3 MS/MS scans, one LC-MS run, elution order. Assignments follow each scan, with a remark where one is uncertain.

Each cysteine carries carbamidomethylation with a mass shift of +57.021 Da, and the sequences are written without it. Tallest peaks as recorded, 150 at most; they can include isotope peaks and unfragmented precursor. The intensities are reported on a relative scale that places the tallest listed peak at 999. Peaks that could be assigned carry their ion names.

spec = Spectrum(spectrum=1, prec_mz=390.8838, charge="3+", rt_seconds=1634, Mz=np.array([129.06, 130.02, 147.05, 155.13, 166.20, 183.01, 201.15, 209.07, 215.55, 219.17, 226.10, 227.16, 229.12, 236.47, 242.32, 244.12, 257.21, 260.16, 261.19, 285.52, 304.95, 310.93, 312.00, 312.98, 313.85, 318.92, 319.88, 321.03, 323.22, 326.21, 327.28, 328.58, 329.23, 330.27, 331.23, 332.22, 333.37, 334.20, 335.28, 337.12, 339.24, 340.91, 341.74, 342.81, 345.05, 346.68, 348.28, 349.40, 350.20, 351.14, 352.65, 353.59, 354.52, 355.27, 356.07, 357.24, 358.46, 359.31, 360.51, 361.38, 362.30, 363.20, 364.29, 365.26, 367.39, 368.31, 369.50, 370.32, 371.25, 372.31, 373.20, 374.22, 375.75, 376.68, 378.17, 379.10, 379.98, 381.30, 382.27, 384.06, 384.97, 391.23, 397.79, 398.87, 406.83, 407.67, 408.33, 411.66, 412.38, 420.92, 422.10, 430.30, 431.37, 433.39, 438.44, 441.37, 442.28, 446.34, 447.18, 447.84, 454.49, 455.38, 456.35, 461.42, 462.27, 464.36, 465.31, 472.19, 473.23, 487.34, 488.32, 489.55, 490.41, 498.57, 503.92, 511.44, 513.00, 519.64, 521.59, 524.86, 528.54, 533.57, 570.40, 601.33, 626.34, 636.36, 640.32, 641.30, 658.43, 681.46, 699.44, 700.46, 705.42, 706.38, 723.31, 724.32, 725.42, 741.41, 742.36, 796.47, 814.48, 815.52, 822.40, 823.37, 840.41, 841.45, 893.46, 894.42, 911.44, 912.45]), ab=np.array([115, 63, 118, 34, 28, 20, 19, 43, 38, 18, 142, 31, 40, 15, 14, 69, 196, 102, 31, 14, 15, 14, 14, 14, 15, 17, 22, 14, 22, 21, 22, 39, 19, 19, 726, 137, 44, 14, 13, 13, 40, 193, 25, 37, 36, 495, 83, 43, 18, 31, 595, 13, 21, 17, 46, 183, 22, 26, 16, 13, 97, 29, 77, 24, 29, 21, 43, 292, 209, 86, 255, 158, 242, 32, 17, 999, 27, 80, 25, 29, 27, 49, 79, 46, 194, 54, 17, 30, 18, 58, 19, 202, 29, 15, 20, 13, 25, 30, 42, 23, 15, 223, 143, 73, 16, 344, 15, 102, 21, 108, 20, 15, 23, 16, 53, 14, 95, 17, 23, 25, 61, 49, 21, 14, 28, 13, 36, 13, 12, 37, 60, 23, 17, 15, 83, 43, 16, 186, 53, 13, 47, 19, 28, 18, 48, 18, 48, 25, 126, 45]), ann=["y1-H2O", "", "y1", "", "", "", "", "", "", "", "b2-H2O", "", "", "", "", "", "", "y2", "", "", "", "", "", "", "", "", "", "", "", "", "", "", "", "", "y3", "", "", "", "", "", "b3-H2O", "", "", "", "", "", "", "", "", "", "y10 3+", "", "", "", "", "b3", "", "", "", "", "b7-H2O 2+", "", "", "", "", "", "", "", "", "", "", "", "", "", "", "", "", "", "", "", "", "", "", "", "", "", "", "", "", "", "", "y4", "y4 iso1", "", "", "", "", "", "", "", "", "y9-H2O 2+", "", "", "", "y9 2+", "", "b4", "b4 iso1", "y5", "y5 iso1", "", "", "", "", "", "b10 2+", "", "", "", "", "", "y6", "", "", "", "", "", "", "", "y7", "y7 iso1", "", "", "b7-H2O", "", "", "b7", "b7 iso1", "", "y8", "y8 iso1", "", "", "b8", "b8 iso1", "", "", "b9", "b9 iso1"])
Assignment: DKLDET[-18.0106]GVALK, favoured, 70%; or DKLDE[-18.0106]TGVALK, outside chance, 20%
Taxon: Homo sapiens

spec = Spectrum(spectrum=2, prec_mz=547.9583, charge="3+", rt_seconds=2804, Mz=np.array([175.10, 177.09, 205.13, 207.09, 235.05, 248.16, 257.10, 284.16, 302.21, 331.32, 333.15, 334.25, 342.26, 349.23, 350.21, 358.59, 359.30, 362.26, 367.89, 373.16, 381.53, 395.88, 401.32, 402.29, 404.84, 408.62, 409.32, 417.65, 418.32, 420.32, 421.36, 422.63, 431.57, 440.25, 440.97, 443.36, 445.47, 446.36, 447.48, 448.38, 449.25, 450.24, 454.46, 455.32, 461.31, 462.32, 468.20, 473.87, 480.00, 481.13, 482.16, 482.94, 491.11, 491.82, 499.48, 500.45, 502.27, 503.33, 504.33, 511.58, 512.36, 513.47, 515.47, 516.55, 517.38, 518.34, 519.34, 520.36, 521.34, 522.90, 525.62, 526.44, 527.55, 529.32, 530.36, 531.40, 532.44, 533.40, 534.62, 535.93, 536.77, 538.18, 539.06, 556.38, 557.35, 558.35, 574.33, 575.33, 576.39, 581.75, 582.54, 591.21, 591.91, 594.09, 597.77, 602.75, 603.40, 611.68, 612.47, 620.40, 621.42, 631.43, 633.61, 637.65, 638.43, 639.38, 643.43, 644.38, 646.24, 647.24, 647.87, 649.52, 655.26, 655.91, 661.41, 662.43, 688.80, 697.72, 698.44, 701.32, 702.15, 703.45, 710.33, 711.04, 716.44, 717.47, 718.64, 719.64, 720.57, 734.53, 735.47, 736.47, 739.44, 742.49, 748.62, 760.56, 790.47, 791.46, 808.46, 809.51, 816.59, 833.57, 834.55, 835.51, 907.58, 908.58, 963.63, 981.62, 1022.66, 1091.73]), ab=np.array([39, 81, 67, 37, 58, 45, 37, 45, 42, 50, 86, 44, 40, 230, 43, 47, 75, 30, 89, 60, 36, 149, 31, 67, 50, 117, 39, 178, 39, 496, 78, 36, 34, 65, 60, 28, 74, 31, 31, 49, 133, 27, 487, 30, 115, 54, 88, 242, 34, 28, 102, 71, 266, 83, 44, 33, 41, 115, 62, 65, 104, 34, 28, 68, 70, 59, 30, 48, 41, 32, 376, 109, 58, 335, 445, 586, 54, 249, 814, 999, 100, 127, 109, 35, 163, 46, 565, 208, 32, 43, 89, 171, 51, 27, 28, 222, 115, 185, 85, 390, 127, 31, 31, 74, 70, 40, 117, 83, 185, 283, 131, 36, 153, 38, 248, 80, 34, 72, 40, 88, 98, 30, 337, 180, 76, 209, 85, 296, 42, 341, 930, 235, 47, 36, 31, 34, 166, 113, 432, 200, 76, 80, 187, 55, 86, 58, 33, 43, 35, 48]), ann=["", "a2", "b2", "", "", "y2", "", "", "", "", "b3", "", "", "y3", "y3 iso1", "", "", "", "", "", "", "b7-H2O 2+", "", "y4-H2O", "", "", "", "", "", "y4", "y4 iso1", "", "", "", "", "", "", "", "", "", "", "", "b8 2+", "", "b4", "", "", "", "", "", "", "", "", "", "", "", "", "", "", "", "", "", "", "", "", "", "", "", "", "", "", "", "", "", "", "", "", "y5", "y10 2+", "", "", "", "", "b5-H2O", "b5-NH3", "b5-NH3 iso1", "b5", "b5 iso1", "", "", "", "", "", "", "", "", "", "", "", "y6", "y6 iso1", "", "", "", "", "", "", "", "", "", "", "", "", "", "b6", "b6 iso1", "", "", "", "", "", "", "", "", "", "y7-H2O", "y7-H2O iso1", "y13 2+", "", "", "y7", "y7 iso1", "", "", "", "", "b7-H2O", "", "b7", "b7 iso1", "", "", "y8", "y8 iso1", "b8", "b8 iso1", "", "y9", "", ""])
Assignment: GFQQISFVN[+0.9840]SIATTK, probable, 85%; or another sequence or form, outside chance, 15%
Molecular formula: C74H116N18O24
Bonds covered: 12 of 14
Taxon: Homo sapiens

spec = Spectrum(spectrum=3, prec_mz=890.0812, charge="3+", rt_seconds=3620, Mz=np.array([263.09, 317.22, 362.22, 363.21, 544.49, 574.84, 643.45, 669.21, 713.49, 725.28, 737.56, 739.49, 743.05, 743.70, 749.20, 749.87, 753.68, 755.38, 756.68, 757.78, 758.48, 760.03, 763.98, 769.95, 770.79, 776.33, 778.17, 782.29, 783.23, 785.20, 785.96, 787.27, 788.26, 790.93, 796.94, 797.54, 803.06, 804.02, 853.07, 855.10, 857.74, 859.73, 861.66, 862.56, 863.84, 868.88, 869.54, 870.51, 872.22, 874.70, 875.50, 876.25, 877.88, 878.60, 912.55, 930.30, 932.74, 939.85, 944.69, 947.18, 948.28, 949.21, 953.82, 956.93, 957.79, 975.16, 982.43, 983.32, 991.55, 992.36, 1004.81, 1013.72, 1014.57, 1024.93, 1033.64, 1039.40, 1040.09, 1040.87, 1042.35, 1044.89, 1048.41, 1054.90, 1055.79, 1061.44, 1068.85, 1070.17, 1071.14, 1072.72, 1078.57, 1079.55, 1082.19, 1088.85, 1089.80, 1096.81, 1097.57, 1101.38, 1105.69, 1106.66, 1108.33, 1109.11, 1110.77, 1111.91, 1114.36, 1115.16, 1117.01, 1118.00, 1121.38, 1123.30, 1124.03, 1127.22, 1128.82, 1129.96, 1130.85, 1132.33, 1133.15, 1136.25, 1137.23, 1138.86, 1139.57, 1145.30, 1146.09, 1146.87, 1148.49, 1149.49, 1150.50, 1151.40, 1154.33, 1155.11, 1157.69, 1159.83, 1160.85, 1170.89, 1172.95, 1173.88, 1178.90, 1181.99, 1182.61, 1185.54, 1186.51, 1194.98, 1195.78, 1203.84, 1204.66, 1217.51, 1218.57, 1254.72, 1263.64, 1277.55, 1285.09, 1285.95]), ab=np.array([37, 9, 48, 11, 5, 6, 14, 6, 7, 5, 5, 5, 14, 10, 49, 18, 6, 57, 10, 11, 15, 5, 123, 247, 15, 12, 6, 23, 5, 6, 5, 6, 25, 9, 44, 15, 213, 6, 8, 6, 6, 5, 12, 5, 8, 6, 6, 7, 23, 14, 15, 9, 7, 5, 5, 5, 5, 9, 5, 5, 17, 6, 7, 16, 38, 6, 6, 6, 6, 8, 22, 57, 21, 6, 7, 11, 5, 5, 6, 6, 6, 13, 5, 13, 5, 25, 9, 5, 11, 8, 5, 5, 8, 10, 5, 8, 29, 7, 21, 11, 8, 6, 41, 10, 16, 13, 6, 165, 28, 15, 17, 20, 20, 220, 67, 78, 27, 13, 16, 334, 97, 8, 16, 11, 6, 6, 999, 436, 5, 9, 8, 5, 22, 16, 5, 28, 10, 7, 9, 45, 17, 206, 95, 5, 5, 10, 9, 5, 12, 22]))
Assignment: none found

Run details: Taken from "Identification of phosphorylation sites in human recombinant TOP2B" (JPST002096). Sample: Homo sapiens. Sample conditions: strain: HEK293 (protein source); material: recombinant deubiquitinated TOP2B protein, gel band; method: nano C18 LC-MS/MS, LTQ-Orbitrap Velos Pro, CID top-10. The proteins were cleaved with trypsin. Which fragmentation method? CID. Expect fragment mass errors of up to 0.5 m/z.